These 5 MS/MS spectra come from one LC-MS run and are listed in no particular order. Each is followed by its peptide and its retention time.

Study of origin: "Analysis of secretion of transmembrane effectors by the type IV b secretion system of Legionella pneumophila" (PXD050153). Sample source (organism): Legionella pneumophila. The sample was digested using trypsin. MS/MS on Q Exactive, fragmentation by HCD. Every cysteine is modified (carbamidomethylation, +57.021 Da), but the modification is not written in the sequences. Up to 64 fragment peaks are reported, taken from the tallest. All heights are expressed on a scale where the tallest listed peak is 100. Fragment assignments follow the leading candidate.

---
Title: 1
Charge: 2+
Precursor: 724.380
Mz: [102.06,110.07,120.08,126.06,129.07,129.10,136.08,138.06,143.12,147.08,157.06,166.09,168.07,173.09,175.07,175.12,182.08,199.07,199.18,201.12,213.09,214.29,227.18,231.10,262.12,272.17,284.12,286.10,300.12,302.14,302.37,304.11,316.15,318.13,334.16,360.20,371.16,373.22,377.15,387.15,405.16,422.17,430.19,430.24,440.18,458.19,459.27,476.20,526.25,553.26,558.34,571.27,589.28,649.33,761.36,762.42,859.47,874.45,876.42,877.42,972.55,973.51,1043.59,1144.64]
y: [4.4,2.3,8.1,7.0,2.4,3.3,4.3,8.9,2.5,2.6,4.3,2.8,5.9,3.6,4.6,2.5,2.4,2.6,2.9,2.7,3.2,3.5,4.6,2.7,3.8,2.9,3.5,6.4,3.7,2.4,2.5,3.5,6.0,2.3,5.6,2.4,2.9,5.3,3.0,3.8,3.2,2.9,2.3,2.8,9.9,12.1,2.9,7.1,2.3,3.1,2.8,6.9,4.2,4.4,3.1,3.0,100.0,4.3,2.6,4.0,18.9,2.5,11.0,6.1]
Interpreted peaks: 175.12 y1 +R, 272.17 y2 +P, 373.22 y3 +T, 649.33 y5 +FE, 762.42 y6 +L, 859.47 y7 +P, 430.24 y7^2, 972.55 y8 +L, 1043.59 y9 +A, 1144.64 y10 +T, 175.07 b2 +SS, 304.11 b3 +E, 405.16 b4 +T, 476.20 b5 +A, 589.28 b6 +L, 157.06 b2-H2O, 286.10 b3-H2O, 387.15 b4-H2O, 458.19 b5-H2O, 571.27 b6-H2O, 147.08 a2, 173.09 internal TA, 213.09 internal ET-H2O, 231.10 internal ET, 284.12 internal ETA-H2O, 300.12 internal SET-H2O, 302.14 internal ETA, 318.13 internal SET, 102.06 imm E, 120.08 imm F
Best match: SSETALPLFETPR (prob. 99%)
Elution time: 36.8 minutes

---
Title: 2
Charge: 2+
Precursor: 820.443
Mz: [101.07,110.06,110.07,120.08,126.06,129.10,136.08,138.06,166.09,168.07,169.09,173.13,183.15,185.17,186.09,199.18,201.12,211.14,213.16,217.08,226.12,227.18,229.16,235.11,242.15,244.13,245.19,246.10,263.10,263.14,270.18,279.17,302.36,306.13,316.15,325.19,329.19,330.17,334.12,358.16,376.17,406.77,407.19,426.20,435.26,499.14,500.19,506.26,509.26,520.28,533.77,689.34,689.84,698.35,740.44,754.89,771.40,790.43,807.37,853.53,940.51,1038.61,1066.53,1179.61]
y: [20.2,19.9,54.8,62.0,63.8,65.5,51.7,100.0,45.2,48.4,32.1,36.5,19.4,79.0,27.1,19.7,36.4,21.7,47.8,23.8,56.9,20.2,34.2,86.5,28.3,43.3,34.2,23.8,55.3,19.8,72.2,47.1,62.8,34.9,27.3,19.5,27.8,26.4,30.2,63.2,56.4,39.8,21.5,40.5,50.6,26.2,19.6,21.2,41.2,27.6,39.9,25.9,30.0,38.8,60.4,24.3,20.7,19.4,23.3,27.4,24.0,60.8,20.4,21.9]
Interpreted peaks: 245.19 y2 +LL, 940.51 y9, 244.13 b2 +DK, 771.40 b7, 1066.53 b10 +SAH, 533.77 b10^2, 1179.61 b11 +I, 698.35 b13^2 +SE, 754.89 b14^2 +L, 227.18 y2-H2O, 226.12 b2-H2O, 689.34 b13-H2O^2, 101.07 imm Q, 110.07 imm H, 689.84 b13-H2O^2+i
Best match: DKNTQLASAHISELL (prob. 90%)
Elution time: 34.3 minutes

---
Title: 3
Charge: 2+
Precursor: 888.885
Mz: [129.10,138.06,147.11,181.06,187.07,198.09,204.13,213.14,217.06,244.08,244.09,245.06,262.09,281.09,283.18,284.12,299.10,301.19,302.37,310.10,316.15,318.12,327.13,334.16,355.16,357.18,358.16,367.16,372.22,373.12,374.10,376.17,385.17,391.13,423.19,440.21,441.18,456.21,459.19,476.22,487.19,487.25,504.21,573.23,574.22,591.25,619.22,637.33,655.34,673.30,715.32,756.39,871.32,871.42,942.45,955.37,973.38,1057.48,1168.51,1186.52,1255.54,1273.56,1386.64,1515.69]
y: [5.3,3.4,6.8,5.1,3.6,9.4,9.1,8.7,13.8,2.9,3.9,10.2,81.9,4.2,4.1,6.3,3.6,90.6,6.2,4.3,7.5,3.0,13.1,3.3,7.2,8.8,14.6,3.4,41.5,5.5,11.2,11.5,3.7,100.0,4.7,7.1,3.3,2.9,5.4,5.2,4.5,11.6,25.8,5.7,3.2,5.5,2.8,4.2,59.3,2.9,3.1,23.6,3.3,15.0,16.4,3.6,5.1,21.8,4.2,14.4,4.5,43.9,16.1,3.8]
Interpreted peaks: 147.11 y1 +K, 204.13 y2 +G, 301.19 y3 +P, 372.22 y4 +A, 487.25 y5 +D, 655.34 y7 +PA, 756.39 y8 +T, 871.42 y9 +D, 942.45 y10 +A, 1057.48 y11 +D, 1186.52 y12 +E, 1273.56 y13 +S, 1386.64 y14 +L, 1515.69 y15 +E, 262.09 b2 +M[+15.9949]N, 391.13 b3 +E, 504.21 b4 +L, 591.25 b5 +S, 129.10 y1-H2O, 283.18 y3-H2O, 637.33 y7-H2O, 1168.51 y12-H2O, 1255.54 y13-H2O, 198.09 b2-CH4SO, 244.08 b2-H2O, 245.06 b2-NH3, 327.13 b3-CH4SO, 373.12 b3-H2O, 374.10 b3-NH3, 440.21 b4-CH4SO, 487.19 b4-NH3, 573.23 b5-H2O, 574.22 b5-NH3, 476.22 a4, 187.07 internal DA, 244.09 internal NE, 284.12 internal PAD, 355.16 internal PADA, 357.18 internal NEL, 385.17 internal ADTP
Best match: M[+15.9949]NELSEDADTPADAPGK (prob. 99%)
Elution time: 16.2 minutes

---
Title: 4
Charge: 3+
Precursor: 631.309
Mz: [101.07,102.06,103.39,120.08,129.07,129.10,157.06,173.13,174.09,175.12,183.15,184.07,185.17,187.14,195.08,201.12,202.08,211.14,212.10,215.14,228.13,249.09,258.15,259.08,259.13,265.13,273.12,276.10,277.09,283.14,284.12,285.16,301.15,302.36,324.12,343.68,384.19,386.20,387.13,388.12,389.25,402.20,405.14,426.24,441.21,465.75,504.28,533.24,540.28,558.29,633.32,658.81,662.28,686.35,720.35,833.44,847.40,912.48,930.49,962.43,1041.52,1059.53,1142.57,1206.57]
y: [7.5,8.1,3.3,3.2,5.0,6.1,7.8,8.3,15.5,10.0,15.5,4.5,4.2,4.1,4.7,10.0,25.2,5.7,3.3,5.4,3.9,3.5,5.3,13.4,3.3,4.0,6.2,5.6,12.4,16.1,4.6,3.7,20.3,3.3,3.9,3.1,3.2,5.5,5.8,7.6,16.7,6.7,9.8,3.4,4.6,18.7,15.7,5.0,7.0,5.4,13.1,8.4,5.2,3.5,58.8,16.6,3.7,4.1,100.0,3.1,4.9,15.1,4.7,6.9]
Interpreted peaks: 175.12 y1 +R, 389.25 y3 +TL, 504.28 y4 +D, 633.32 y5 +E, 720.35 y6 +S, 833.44 y7 +L, 930.49 y8 +P, 465.75 y8^2, 1059.53 y9 +E, 1206.57 y10 +M[+15.9949], 202.08 b2 +NS, 301.15 b3 +V, 402.20 b4 +T, 558.29 b6 +GV, 686.35 b7 +Q, 962.43 b9 +M[+15.9949]E, 912.48 y8-H2O, 1041.52 y9-H2O, 1142.57 y10-CH4SO, 658.81 y11-H2O^2, 184.07 b2-H2O, 283.14 b3-H2O, 284.12 b3-NH3, 384.19 b4-H2O, 441.21 b5-H2O, 540.28 b6-H2O, 174.09 a2, 173.13 internal VT-CO, 183.15 internal PL-CO, 187.14 internal TL-CO, 201.12 internal VT, 211.14 internal PL, 215.14 internal TL, 228.13 internal VQ, 249.09 internal M[+15.9949]E-CO, 258.15 internal VTG, 259.08 internal M[+15.9949]E-H2O, 276.10 internal QM[+15.9949], 277.09 internal M[+15.9949]E, 285.16 internal GVQ, 386.20 internal TGVQ, 387.13 internal QM[+15.9949]E-H2O, 405.14 internal QM[+15.9949]E, 101.07 imm Q, 102.06 imm E
Best match: NSVTGVQM[+15.9949]EPLSEDTLR (prob. 99%)
Elution time: 25.5 minutes

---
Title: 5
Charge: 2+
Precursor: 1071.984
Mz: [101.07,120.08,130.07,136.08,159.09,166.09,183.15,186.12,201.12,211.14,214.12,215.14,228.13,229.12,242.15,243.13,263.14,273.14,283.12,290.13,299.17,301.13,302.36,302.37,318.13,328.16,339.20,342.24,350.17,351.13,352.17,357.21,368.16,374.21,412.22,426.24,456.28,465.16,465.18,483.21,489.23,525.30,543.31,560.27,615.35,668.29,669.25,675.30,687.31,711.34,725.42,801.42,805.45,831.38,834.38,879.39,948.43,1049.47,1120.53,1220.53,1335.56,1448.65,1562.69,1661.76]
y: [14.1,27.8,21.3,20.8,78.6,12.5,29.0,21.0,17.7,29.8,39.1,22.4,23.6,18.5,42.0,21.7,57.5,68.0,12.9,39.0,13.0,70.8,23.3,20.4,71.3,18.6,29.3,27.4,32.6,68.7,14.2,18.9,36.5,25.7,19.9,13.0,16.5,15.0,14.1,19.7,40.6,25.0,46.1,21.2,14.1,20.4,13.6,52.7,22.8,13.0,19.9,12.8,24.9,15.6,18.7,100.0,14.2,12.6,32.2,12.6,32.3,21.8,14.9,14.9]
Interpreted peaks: 368.16 y2 +WY, 243.13 b2 +LE, 687.31 b6, 834.38 b7 +F, 948.43 b8 +N, 1049.47 b9 +T, 1220.53 b11 +GN, 1335.56 b12 +D, 668.29 b12^2, 1448.65 b13 +I, 1562.69 b14 +N, 1661.76 b15 +V, 831.38 b15^2, 465.18 y3-NH3, 215.14 a2, 328.16 internal NVN, 120.08 imm F, 136.08 imm Y, 159.09 imm W
Best match: LEGSYHFNTGNDINVNWY (prob. 99%)
Elution time: 41.6 minutes